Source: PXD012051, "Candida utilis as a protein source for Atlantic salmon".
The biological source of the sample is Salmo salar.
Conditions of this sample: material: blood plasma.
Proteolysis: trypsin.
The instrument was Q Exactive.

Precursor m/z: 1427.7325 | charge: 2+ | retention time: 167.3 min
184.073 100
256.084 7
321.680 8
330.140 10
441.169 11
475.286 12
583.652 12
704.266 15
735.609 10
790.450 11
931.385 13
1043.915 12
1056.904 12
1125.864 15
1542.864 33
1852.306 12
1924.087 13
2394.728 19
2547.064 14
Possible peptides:
  [+43.0058]-ANTENMNIFFSPLGIATSLAMLSLGAK, probability 0.40
Fragment assignments: y16 = 1542.864 | b6 = 704.266 | y19 = 1924.087 | b8 = 931.385 | y5 = 475.286 | b4-H2O = 441.169 | y8 = 790.450 | b3 = 330.140